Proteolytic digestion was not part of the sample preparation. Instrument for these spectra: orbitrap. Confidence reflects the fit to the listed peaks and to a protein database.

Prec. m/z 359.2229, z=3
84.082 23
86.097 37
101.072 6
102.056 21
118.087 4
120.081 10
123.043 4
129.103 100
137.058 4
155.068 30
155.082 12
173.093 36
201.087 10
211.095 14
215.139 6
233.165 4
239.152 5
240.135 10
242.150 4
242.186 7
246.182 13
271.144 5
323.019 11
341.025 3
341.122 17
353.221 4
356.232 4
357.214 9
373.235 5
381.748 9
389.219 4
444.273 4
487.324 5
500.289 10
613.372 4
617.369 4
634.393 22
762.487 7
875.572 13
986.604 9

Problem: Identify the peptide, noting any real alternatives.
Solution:
1) AELKFLQKV (confidence 0.99)

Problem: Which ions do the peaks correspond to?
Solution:
84.08  imm. K-NH3
86.10  imm. L/I
101.07  imm. Q
102.06  imm. E
118.09  y1
120.08  imm. F
173.09  a2
201.09  b2
246.18  y2
353.22  precursor-H2O^3
356.23  y3-H2O
357.21  y3-NH3
373.24  y6-NH3^2
381.75  y6^2
389.22  int. FLQ
487.32  y4
617.37  y5-NH3
634.39  y5
762.49  y6
875.57  y7
986.60  y8-H2O

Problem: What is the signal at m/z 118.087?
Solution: Assignment for m/z 118.087: y1, i.e. the last residue (V), charge 1+.

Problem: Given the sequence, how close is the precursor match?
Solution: The mass error is +2.9 ppm, as the calculated m/z is 359.2219.

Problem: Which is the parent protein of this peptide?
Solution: UPF0415 protein C7orf25 (C7orf25, Q9BPX7), residues 44 to 52.

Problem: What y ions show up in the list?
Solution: y1, y2, y4, y5, y6 and y7.